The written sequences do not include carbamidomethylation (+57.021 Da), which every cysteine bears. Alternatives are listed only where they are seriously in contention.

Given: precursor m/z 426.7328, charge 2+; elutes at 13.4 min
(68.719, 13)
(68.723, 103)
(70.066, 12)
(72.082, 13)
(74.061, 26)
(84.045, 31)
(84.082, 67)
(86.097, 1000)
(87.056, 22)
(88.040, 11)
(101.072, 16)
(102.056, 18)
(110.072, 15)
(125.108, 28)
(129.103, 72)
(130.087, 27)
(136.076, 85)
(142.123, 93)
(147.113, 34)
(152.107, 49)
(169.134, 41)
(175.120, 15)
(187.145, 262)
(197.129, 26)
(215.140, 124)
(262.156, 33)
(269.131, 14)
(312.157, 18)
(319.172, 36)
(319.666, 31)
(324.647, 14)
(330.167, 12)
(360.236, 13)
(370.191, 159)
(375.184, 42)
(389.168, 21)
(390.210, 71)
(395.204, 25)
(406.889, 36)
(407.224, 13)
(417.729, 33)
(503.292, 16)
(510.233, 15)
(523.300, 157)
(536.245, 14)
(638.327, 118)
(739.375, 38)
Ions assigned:
147.113  y1
360.236  y3
523.300  y4
262.156  y4++
638.327  y5
319.666  y5++
739.375  y6
370.191  y6++
215.140  b2
330.167  b3
129.103  y1-H2O
130.087  y1-NH3
197.129  b2-H2O
312.157  b3-H2O
187.145  a2
417.729  p-H2O++
536.245  int TDYR
74.061  imm(T)
84.082  imm(K-NH3)
86.097  imm(L/I)
88.040  imm(D)
136.076  imm(Y)
Assignment: LTDYRGK, very strong
Modifications: none
Formula: C37H61N11O12
Precursor error: +1.1 ppm
Intensity explained: 75%
Bond coverage: 5 of 6
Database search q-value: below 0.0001
From protein: Peroxiredoxin-4 (Prdx4, O08807)
Observed mass: 851.451 Da
Order not fixed by the main ion series: R5-G6

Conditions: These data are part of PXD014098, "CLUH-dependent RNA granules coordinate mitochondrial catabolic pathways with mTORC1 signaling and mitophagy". The sample analysed here came from Mus musculus. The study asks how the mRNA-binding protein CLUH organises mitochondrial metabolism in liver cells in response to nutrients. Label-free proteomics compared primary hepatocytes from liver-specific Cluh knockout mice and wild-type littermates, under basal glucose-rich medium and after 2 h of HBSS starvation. Experimental condition: material: primary hepatocytes; genotype: liver-specific Cluh knockout. The protein sample was treated with trypsin for digestion. The instrument was Q Exactive, and the fragmentation method was HCD.